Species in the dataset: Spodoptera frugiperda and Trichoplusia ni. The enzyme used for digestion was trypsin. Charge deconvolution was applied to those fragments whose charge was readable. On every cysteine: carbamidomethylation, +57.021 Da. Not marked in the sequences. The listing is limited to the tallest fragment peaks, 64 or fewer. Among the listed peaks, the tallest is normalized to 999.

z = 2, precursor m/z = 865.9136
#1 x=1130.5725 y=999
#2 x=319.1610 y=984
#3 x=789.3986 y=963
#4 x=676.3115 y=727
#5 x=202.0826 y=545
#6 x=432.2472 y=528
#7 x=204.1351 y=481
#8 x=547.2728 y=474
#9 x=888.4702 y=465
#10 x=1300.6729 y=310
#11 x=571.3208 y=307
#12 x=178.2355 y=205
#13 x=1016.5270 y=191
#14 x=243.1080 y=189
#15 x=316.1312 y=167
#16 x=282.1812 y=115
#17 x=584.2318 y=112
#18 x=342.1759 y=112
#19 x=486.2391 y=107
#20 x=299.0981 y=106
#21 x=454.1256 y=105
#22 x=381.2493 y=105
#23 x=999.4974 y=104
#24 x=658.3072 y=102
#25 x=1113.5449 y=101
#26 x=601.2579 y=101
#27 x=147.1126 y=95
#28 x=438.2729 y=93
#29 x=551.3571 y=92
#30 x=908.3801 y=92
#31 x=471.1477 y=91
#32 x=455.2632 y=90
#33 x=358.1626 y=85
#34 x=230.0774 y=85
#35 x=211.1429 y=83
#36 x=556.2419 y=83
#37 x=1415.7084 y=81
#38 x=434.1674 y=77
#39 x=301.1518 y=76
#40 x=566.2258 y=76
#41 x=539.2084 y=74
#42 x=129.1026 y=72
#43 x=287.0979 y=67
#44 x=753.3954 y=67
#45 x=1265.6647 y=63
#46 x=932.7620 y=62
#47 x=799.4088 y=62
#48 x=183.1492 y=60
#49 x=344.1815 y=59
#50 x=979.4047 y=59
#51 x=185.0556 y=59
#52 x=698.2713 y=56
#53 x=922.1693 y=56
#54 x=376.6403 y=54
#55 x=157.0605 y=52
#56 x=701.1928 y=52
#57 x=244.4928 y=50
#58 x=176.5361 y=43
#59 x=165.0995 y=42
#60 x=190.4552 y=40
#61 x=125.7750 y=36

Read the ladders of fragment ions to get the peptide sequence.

The uncharged mass of the precursor at m/z 865.9136 (2+) is 1729.813 Da.

y ions: C-terminus first, starting mass water plus a proton (19.018):
y1 147.1126: +128.0948 = K
y2 204.1351: +57.0225 = G
y3 319.1610: +115.0259 = a mass that would fit D
y4 432.2472: +113.0862 = L/I
y5 547.2728: +115.0256 = D
y6 676.3115: +129.0387 = E
y7 789.3986: +113.0871 = L/I
y8 888.4702: +99.0716 = V
y9 1016.5270: +128.0568 = Q
y10 1130.5725: +114.0455 = N
y12 1300.6729: +170.1004 = a gap consistent with A + V, or G + L/I
y13 1415.7084: +115.0355 = D
Step from the last y ion to MH+: 315.11 = a gap consistent with E + W

b ladder, starting at 1.007 for a proton, read from the N-terminus:
b2 202.0826: +201.0753 = a gap consistent with N + S
b ion 601.2579: +399.1753 = a gap of unknown composition

b 202.0826 plus y 1415.7084 differs from the neutral mass plus two protons by 114.04 = N

Partial sequence: [gap 201.0753]ND[gap 170.1004]NQVLEDL[gap 115.0259]GK. L = Leu or Ile.

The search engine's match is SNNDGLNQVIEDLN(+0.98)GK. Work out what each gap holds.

- SN: calculated 201.075, observed 201.0753
- GL: calculated 170.106, observed 170.1004
- N(+0.98): calculated 115.027, observed 115.0259
Whole peptide: calculated 1729.812 Da, measured 1729.813.

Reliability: very strong
Labelled peaks: 147.1126 = y1, 204.1351 = y2, 319.1610 = y3, 432.2472 = y4, 547.2728 = y5, 676.3115 = y6, 789.3986 = y7, 888.4702 = y8, 1016.5270 = y9, 1130.5725 = y10, 1300.6729 = y12, 1415.7084 = y13, 202.0826 = b2, 601.2579 = b6, 129.1026 = y1-H2O, 301.1518 = y3-H2O, 658.3072 = y6-H2O, 999.4974 = y9-NH3, 1113.5449 = y10-NH3, 185.0556 = b2-NH3, 299.0981 = b3-NH3, 471.1477 = b5-NH3, 584.2318 = b6-NH3, 698.2713 = b7-NH3, 230.0774 = ND internal, 243.1080 = NQ internal, 287.0979 = NDG internal, 342.1759 = NQV internal, 358.1626 = IED internal, 455.2632 = LNQV internal